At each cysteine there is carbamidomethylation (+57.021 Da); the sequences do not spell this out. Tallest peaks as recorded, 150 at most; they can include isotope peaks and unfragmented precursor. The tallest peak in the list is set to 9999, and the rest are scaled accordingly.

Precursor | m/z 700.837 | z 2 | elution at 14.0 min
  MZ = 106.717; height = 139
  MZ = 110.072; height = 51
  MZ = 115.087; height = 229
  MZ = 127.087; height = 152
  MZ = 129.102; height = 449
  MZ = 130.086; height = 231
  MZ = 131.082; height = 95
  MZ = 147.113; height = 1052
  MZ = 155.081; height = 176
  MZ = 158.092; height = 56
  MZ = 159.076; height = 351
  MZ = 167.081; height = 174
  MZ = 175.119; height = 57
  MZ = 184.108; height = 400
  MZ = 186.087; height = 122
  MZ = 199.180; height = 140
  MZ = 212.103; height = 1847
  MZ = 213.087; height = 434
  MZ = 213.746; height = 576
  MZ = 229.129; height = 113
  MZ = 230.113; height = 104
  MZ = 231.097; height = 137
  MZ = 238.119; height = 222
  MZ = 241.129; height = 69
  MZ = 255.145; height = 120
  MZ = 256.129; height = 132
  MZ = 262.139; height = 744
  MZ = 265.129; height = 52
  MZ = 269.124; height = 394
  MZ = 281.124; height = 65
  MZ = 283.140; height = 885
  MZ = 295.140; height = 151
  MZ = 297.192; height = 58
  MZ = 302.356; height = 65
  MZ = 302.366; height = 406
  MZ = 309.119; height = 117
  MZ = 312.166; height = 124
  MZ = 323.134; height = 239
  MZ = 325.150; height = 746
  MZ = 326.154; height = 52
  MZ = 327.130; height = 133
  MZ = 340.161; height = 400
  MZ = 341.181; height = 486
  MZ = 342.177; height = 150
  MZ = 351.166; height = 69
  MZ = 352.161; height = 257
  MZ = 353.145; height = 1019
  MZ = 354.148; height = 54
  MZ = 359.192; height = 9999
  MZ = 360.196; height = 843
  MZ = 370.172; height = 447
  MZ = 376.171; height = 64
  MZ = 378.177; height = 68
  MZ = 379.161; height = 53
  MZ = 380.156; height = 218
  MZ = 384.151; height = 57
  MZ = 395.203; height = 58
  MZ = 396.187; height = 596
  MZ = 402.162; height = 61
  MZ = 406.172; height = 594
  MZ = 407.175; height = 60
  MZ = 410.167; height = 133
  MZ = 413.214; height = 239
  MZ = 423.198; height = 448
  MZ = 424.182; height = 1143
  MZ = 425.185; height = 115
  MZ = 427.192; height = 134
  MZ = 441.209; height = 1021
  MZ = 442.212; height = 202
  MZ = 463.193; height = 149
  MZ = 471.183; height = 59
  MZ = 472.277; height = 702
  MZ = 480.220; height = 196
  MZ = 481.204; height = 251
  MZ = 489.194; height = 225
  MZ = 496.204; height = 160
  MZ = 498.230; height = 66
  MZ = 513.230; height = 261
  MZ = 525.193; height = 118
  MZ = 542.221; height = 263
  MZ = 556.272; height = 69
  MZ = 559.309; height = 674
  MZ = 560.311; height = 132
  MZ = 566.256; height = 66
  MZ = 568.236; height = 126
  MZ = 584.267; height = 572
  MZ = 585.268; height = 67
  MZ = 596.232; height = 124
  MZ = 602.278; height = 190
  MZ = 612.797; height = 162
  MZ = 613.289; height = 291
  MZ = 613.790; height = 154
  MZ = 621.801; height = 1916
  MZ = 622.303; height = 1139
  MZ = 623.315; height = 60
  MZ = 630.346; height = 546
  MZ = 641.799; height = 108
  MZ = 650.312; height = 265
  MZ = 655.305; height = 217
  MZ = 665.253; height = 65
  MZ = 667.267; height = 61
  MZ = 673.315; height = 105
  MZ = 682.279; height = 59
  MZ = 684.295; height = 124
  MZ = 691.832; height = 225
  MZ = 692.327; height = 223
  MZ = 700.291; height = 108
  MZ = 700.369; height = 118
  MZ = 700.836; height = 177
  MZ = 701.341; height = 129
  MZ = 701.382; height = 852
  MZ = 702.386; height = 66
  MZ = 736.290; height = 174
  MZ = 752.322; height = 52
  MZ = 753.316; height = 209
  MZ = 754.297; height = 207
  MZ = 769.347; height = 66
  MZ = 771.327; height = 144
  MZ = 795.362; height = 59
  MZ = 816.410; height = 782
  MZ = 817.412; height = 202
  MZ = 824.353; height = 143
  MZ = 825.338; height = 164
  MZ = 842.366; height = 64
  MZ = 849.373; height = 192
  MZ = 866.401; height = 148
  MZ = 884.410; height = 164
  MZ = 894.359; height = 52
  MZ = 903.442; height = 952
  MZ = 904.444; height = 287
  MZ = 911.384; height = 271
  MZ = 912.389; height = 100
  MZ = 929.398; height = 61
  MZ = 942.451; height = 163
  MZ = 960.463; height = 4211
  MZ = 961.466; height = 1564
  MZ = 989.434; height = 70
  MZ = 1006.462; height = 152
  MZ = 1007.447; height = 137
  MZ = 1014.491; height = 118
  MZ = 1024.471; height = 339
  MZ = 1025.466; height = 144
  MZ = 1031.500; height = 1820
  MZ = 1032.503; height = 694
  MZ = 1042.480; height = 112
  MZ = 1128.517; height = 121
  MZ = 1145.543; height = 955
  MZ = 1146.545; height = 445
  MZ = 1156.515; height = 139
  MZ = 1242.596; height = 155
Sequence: TGPNAGSDAASIPDK - 99%
Chemical formula: C57H93N17O24
Bonds covered: 13 of 14
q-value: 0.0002
Specificity: one end was not made by the enzyme
Matched peaks:
127.09 GP-CO internal
129.10 y1-H2O
130.09 y1-NH3
131.08 a2
147.11 y1
155.08 GP internal
158.09 NA-CO internal
159.08 b2
184.11 PN-CO internal
186.09 NA internal
212.10 PN internal
213.09 PD internal
230.11 AAS internal
238.12 b3-H2O
256.13 b3
262.14 y2
269.12 GPN internal
283.14 PNA internal
340.16 GPNA internal
341.18 y3-H2O
342.18 a4
352.16 b4-H2O
353.15 b4-NH3
354.15 b4-NH3 iso1
359.19 y3
360.20 y3 iso1
370.17 b4
413.21 a5
423.20 b5-H2O
424.18 b5-NH3
425.19 b5-NH3 iso1
427.19 PNAGS internal
441.21 b5
442.21 b5 iso1
472.28 y4
480.22 b6-H2O
481.20 b6-NH3
498.23 b6
542.22 PNAGSD internal
559.31 y5
560.31 y5 iso1
568.24 b7-NH3
612.80 y13-H2O++
613.29 y13-NH3++
613.79 y13-NH3++ iso1
621.80 y13++
622.30 y13++ iso1
630.35 y6
641.80 y14-NH3++
650.31 y14++
682.28 b8-H2O
691.83 parent-H2O++
700.84 parent++
701.34 parent++ iso1
753.32 b9-H2O
754.30 b9-NH3
771.33 b9
816.41 y8
817.41 y8 iso1
824.35 b10-H2O
825.34 b10-NH3
842.37 b10
903.44 y9
904.44 y9 iso1
911.38 b11-H2O
912.39 b11-H2O iso1
929.40 b11
942.45 y10-H2O
960.46 y10
961.47 y10 iso1
1014.49 a12
1024.47 b12-H2O
1025.47 b12-H2O iso1
1031.50 y11
1032.50 y11 iso1
1042.48 b12
1128.52 y12-NH3
1145.54 y12
1146.55 y12 iso1
1242.60 y13

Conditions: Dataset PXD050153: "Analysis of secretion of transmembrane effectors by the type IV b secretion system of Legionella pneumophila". Sample from Legionella pneumophila. Protease for the digest: trypsin. Fragment spectra were generated by HCD and measured on Q Exactive.